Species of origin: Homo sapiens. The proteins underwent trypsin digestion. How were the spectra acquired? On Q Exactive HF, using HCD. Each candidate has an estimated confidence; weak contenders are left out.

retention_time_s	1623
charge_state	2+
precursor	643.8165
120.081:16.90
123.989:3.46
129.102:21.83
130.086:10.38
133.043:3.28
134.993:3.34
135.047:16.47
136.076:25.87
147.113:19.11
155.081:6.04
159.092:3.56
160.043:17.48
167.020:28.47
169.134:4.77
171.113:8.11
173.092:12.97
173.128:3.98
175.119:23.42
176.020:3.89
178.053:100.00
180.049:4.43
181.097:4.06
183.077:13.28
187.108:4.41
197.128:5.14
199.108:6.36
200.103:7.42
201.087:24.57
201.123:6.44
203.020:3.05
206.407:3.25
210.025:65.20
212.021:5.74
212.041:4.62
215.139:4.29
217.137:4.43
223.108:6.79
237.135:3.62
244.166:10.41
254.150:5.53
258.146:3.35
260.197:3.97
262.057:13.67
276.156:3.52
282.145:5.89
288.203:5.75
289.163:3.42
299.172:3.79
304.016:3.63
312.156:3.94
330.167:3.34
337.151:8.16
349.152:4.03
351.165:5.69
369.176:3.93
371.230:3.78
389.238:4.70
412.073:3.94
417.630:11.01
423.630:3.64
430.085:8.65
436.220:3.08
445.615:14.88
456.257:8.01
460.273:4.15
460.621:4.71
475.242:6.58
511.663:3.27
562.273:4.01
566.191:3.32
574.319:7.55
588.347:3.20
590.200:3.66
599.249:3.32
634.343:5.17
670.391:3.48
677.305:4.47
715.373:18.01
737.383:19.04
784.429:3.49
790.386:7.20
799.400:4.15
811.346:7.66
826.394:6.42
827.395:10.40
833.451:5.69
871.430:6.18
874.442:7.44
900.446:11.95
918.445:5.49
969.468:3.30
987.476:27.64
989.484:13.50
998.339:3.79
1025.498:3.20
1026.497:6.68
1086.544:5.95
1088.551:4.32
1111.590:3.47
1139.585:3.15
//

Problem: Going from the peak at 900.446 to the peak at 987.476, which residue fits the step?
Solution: With a residue mass of 87.032, serine (S) matches the gap of 87.030.

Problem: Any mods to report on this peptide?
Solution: The answer is no.

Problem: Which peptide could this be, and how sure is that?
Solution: EAVSYYNALEK (0.99)

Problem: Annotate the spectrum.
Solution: 129.102 (y1-H2O); 130.086 (y1-NH3); 136.076 (immonium Y); 147.113 (y1); 173.092 (a2); 183.077 (b2-H2O); 201.087 (b2); 258.146 (y2-H2O); 276.156 (y2); 282.145 (b3-H2O); 299.172 (internal NAL); 349.152 (internal YNA); 369.176 (b4-H2O); 371.230 (y3-H2O); 389.238 (y3); 460.273 (y4); 574.319 (y5); 737.383 (y6); 900.446 (y7); 969.468 (y8-H2O); 987.476 (y8); 1086.544 (y9)